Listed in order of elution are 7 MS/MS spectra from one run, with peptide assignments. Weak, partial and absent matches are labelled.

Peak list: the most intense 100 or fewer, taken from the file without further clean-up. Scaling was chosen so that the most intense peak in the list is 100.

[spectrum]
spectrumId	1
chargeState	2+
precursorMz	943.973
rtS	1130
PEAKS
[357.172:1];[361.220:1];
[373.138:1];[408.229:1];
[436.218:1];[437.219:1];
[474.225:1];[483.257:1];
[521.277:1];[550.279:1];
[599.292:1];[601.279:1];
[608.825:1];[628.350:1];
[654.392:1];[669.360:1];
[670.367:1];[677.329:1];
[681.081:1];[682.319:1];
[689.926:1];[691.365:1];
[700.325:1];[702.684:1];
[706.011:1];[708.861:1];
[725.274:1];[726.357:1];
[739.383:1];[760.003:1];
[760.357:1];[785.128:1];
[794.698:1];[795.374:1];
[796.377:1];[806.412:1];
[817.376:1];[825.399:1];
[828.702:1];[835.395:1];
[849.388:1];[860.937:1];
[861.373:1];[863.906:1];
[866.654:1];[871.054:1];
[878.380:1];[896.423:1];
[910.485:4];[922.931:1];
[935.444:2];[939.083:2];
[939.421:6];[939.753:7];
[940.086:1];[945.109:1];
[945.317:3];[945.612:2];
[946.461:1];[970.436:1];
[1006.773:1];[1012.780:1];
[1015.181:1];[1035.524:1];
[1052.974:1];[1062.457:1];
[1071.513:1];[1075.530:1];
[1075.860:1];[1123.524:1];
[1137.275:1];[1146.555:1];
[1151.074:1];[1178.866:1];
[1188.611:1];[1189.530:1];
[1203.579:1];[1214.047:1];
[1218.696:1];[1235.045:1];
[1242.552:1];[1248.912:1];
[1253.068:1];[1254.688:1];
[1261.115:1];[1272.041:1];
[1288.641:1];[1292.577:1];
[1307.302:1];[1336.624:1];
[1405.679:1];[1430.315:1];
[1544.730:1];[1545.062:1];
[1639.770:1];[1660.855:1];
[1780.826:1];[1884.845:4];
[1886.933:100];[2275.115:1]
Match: unidentified

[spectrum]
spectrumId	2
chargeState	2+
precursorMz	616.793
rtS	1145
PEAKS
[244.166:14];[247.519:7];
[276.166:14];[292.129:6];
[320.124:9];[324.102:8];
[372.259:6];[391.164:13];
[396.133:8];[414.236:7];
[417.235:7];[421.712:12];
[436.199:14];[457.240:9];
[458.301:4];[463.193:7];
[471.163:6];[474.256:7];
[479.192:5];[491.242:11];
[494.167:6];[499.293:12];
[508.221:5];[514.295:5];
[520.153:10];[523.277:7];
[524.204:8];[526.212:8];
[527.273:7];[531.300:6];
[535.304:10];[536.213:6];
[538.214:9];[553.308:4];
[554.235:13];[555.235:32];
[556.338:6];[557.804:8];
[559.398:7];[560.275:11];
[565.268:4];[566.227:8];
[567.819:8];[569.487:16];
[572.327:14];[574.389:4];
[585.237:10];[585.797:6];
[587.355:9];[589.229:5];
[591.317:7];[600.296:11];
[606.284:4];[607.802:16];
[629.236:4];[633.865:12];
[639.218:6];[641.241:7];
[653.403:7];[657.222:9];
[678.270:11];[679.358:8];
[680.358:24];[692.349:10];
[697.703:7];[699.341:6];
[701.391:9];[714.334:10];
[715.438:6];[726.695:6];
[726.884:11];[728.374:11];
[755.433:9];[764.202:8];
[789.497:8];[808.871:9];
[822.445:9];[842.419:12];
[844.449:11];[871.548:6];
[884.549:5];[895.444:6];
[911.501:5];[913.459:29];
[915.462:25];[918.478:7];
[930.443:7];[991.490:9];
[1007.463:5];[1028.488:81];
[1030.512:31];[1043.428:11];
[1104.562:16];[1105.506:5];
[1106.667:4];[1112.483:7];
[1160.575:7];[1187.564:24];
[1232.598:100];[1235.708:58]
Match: [+57.0215]-FDAYC[+57.0215]FKPK
Confidence in the match: moderate, 80%
Could also be: something unlisted [very low, 20%]
Marked peaks:
  244.166 y2
  292.129 a2
  320.124 b2
  372.259 y3
  391.164 b3
  421.712 y6^2+
  457.240 y7^2+
  536.213 b4-H2O
  554.235 b4
  679.358 y5
  842.419 y6
  913.459 y7
  1028.488 y8

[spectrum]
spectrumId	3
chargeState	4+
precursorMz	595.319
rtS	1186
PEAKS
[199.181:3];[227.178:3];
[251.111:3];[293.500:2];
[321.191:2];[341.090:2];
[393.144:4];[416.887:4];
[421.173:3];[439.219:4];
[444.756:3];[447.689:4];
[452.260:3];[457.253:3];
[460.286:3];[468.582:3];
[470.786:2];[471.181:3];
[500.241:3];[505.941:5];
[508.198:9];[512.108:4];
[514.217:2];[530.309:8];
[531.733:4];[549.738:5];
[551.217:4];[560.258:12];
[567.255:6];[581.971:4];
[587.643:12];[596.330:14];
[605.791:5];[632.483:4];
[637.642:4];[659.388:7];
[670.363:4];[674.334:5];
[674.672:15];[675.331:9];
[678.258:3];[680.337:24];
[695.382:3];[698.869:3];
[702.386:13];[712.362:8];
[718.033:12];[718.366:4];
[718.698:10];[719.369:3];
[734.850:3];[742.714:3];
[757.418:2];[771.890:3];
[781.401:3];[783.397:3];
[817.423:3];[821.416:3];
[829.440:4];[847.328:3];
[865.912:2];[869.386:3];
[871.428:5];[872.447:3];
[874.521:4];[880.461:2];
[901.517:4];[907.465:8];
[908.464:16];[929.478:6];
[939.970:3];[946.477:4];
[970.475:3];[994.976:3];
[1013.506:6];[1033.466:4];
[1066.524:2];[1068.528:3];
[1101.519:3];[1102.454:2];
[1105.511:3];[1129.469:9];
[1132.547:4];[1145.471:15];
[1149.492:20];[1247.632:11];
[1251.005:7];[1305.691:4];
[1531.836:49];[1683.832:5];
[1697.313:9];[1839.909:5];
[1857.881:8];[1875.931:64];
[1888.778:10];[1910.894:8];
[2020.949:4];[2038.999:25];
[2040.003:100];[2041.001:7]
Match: not identified

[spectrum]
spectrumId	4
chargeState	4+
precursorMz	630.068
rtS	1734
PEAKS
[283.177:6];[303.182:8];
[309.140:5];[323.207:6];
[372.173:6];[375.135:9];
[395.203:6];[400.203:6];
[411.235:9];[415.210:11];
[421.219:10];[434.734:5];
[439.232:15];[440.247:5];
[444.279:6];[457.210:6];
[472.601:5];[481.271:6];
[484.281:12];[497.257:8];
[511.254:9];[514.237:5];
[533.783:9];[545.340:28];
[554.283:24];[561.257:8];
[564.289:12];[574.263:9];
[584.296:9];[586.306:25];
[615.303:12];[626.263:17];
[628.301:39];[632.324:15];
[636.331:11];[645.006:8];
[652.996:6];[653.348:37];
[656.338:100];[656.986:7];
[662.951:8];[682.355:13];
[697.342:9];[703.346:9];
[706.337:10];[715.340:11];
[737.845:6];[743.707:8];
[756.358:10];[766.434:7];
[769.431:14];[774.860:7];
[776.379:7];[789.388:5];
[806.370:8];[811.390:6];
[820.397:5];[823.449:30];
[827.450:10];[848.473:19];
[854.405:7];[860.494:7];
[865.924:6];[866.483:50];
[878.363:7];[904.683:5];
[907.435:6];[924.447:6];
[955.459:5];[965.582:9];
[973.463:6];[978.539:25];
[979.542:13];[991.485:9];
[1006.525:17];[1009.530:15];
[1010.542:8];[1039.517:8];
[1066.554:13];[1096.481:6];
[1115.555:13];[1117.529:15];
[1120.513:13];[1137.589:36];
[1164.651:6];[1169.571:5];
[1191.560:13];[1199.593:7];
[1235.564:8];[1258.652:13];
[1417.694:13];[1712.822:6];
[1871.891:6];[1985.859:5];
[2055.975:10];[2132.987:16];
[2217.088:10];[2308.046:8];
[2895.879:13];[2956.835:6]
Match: VDRDVAPGT[-18.0106]LC[+57.0215]DVAGWGIVNHAGR
Confidence in the match: very low, 35%
Could also be: something unlisted [moderate, 65%]
Marked peaks:
  303.182 y3
  375.135 int C[+57.0215]DV
  533.783 y10^2+
  554.283 y5
  626.263 int PGT[-18.0106]LC[+57.0215]D
  636.331 y6-NH3
  653.348 y6
  656.338 b6
  756.358 y14^2+
  766.434 y7
  823.449 y8
  924.447 b18-NH3^2+
  978.539 a10
  979.542 a10 13C
  1006.525 b10
  1009.530 y9
  1010.542 y9 13C
  1039.517 b20^2+
  1066.554 y10
  1137.589 y11

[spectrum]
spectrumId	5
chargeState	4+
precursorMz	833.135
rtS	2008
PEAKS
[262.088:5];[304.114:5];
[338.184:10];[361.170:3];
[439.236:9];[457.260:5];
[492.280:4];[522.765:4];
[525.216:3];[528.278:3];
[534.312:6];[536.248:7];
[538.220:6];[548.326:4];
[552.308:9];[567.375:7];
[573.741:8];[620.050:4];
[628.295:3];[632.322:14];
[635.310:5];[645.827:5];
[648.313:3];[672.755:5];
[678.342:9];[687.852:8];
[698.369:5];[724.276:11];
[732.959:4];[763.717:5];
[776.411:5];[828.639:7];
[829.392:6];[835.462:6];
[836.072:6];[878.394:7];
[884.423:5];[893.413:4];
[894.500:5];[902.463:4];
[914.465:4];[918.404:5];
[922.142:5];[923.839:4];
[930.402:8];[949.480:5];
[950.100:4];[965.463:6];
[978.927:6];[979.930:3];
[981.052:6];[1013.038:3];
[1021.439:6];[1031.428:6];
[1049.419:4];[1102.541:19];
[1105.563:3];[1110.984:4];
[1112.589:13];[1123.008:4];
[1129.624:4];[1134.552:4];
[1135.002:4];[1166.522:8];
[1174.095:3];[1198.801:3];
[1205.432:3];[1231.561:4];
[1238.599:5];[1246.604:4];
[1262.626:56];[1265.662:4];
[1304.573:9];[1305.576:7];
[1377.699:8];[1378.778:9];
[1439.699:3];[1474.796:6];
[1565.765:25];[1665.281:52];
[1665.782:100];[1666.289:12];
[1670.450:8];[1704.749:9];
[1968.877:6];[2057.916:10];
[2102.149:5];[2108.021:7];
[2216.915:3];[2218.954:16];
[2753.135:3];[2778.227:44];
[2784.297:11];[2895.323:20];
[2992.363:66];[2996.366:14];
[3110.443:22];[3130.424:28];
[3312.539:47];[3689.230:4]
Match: SLHTLFGDKLC[+57.0215]T[-18.0106]VATLRETYGEMADC[+57.0215]C[+57.0215]AK
Confidence in the match: very low, 15%
Could also be: SLHTLFGD[-18.0106]KLC[+57.0215]TVATLRETYGEMADC[+57.0215]C[+57.0215]AK [very low, 15%]; something unlisted [moderate, 70%]
Marked peaks under the best match:
  338.184 b3
  439.236 b4
  534.312 b5-H2O
  538.220 y4
  552.308 b5
  678.342 b12^2+
  724.276 y6
  763.717 b20^3+
  828.639 precursor-H2O^4+
  978.927 y17-H2O^2+
  1013.038 b18^2+
  1112.589 b10
  1665.281 precursor^2+
  1665.782 precursor^2+ 13C
  1666.289 precursor^2+ 13C2
  2057.916 y18
  2778.227 y24
  2992.363 y26

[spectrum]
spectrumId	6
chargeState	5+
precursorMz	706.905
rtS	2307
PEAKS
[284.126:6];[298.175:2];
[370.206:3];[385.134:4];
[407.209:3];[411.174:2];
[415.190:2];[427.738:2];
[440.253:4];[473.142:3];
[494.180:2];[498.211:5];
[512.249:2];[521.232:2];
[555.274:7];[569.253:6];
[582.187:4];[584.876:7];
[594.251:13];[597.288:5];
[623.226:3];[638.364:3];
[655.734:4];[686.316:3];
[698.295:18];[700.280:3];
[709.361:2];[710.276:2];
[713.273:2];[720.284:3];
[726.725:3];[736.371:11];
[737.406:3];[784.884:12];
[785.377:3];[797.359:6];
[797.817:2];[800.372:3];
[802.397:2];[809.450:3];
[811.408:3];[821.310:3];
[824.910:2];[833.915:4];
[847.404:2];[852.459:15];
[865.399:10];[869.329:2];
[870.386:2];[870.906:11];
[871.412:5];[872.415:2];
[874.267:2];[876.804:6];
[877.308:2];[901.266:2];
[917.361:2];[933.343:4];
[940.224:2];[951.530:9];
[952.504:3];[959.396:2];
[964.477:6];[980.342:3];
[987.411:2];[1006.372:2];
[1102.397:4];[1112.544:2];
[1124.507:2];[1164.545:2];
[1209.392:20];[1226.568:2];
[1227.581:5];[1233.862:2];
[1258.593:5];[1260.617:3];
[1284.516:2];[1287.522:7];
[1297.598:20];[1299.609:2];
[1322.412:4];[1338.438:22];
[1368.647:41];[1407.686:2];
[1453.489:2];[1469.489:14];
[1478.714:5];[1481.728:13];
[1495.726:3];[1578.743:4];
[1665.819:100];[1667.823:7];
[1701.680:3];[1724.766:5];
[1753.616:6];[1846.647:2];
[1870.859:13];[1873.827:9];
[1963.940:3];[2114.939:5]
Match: SHC[+57.0215]IAEVENDEM[+15.9949]PADLPSLAADFVESKDVC[+57.0215]K with a calcium ion in place of two protons (+37.947 Da) (unlocalised)
Confidence in the match: moderate, 75%
Could also be: SHC[+57.0215]IAEVENDEMP[+15.9949]ADLPSLAADFVESKDVC[+57.0215]K plus a calcium ion in place of two protons (+37.947 Da), site not determined [very low, 10%]
Taxon: Homo sapiens
Marked peaks under the best match:
  284.126 int PAD
  298.175 int LPS
  385.134 b3
  440.253 int PSLAA
  498.211 b4
  521.232 y4
  555.274 int PSLAAD
  569.253 b5
  698.295 b6
  726.725 b12-NH3^2+
  736.371 y6
  784.884 y14^2+
  797.359 b7
  824.910 y15-NH3^2+
  847.404 y7-H2O
  865.399 y7
  876.804 b15^2+
  877.308 b15^2+ 13C
  933.343 b16^2+
  964.477 y8
  1226.568 y10
  1297.598 y11
  1368.647 y12
  1469.489 b12
  1481.728 y13
  1665.819 y15

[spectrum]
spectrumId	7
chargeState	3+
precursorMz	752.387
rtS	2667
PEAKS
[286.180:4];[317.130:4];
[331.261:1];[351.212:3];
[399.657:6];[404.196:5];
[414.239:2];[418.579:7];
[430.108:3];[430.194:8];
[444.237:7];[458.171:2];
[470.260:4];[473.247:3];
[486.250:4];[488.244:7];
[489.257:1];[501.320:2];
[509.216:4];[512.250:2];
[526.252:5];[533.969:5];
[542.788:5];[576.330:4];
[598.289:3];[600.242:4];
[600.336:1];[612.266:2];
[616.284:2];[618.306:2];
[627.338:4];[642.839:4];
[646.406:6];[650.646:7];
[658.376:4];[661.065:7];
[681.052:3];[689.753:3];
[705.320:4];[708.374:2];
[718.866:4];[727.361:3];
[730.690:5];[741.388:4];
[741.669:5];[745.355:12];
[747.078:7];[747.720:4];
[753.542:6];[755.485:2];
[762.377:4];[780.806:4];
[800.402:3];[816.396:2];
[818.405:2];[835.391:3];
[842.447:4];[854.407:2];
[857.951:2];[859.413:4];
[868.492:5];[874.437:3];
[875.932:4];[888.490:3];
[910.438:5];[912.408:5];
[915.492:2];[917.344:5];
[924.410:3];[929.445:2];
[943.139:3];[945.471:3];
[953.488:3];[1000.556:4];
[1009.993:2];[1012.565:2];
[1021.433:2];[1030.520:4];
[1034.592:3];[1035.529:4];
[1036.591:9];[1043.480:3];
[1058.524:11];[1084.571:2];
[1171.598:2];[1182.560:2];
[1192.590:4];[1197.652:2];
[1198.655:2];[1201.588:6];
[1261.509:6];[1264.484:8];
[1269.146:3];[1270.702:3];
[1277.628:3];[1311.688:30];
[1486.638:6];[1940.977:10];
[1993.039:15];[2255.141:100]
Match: GKEDLIWELLNQAQEHFGK
Confidence in the match: very high, 99%
Modifications: none
Matched intensity: 42%
Taxon: Homo sapiens
Cleavage: one end was not made by the enzyme
Order not fixed by the main ion series: G1-K2, Q14-K19
Marked peaks:
  430.194 b4
  470.260 int ELLN
  486.250 b8^2+
  526.252 b5-NH3
  542.788 b9^2+
  642.839 y11^2+
  727.361 y6-H2O
  745.355 y6
  800.402 y13^2+
  816.396 y7
  842.447 b7
  875.932 b15-NH3^2+
  953.488 b8-H2O
  1035.529 y17^2+
  1058.524 y9
  1084.571 b9
  1171.598 y10
  1197.652 b10
  1198.655 b10 13C
  1311.688 b11
  1940.977 y16
  2255.141 precursor

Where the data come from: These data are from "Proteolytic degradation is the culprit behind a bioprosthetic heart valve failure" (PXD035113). Material from Homo sapiens was analysed. Digestion of the proteins employed trypsin. Source instrument: maXis.